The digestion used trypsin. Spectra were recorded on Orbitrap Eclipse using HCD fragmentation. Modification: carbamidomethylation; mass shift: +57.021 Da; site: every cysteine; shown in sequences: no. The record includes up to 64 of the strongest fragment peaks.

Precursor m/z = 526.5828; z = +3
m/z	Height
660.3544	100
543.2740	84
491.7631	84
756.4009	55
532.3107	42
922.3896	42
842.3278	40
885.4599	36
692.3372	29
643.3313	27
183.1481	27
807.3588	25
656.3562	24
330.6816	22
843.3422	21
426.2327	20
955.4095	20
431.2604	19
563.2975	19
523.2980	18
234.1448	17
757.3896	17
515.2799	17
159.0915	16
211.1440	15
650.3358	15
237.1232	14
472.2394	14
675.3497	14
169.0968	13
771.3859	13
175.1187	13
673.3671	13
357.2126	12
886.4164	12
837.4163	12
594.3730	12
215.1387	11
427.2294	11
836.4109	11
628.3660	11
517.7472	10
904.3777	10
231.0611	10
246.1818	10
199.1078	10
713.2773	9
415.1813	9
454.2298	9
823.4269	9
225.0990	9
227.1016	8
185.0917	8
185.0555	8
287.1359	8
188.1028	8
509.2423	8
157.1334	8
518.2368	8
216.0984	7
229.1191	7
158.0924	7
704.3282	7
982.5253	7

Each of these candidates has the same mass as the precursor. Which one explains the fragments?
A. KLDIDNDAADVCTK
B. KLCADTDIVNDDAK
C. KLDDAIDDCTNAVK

Pick C, KLDDAIDDCTNAVK.

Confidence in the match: 99%
Peak labels: 543.2740: b5; 532.3107: y5; 922.3896: y8; 692.3372: y6; 807.3588: y7; 656.3562: b6; 431.2604: y4; 515.2799: y5-NH3; 472.2394: b4; 771.3859: b7; 357.2126: b3; 886.4164: b8; 628.3660: a6; 904.3777: y8-H2O; 246.1818: y2; 415.1813: int(LDDA); 454.2298: b4-H2O; 287.1359: int(TNA); 509.2423: y9-H2O²⁺; 518.2368: y9²⁺